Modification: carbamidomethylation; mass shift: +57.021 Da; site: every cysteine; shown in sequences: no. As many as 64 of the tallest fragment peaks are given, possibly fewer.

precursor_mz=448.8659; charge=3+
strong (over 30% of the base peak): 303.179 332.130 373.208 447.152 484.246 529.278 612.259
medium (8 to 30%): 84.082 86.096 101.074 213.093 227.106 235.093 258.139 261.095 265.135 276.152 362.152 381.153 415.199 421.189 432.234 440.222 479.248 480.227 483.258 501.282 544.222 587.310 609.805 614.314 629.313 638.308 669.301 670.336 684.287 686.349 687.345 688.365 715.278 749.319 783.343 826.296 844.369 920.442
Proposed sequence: MEADPDGQQPEK
Conf.: firm
Theoretical neutral mass: 1343.5663 Da
Intensity explained: 30%
Cleavages seen: 7 of 11
Protein: SWI/SNF complex subunit SMARCC1 (SMARCC1, Q92922)
Protein's organism: Homo sapiens
Fragment ions:
y2+	276.152
y3+	373.208
y5+	629.313
y6+	686.349
b2+	261.095
b3+	332.130
b4+	447.152
y4-H2O+	483.258
y4-NH3+	484.246
b8-H2O+	826.296
immonium K-NH3	84.082

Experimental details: The sample was taken from Homo sapiens. Sample details: strain: 201B7 induced pluripotent stem cell line (passage 32); material: cell lysate tryptic digest. Proteins were proteolysed with trypsin. Data acquired on TripleTOF 5600.